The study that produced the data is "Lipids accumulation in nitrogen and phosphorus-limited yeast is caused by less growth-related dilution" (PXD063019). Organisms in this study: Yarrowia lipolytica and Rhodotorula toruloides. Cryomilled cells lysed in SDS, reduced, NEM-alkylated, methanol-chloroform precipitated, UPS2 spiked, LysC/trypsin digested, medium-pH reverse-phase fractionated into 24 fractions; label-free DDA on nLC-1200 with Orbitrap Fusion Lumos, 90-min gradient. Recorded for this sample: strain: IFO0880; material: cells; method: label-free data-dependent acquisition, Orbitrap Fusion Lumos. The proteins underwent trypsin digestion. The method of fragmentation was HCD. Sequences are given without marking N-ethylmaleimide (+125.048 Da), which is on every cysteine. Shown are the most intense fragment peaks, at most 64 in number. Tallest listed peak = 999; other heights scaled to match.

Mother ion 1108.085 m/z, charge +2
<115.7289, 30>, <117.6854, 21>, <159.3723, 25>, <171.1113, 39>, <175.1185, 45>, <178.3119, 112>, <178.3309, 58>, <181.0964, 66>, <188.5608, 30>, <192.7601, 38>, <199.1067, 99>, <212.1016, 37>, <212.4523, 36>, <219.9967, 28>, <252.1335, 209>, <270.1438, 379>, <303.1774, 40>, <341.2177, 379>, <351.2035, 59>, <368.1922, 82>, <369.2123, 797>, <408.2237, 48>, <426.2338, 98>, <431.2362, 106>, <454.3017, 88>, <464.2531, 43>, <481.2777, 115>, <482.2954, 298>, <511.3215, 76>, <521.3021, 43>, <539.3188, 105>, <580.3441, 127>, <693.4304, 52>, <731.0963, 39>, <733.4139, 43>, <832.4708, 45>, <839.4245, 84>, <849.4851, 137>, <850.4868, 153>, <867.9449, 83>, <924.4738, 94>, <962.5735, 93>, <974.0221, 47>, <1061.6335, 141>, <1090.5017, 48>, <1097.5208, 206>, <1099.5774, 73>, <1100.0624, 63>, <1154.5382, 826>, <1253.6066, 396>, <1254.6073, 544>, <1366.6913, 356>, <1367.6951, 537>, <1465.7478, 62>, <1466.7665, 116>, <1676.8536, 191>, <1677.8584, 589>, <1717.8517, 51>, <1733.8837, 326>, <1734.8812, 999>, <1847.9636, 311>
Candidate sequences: {"PTAVIGPNVIVGPNCQVGAGAR": "99%"}
Mods: only the fixed ones | Chemical formula: C96H159N29O29S | Calculated mass: 2214.1579 Da | Share of listed intensity explained: 67% | Bond coverage: 13 of 21 | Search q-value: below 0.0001 | Protein match: mannose-1-phosphate guanylyltransferase (FGENESH: predicted gene_6.417, A0A061AYE4) | Residues: 272-293 | Cleavage: one end was not made by the enzyme | Order not fixed by the main ion series: P1-T2, P7-N8, P13-V17, G18-A19, G20-A21
Marked peaks: 175.1185 (y1), 303.1774 (y3), 431.2362 (y5), 1097.5208 (y10), 1154.5382 (y11), 1253.6066 (y12), 1366.6913 (y13), 1465.7478 (y14), 1676.8536 (y16), 1733.8837 (y17), 199.1067 (b2), 270.1438 (b3), 369.2123 (b4), 482.2954 (b5), 539.3188 (b6), 849.4851 (b9), 962.5735 (b10), 1061.6335 (b11), 181.0964 (b2-H2O), 252.1335 (b3-H2O), 351.2035 (b4-H2O), 521.3021 (b6-H2O), 171.1113 (a2), 341.2177 (a4), 454.3017 (a5), 511.3215 (a6), 1099.5774 (p-NH3^2), 212.1016 (int PN), 368.1922 (int GPNV), 580.3441 (int PNVIVG), 1254.6073 (y12 13C), 1367.6951 (y13 13C)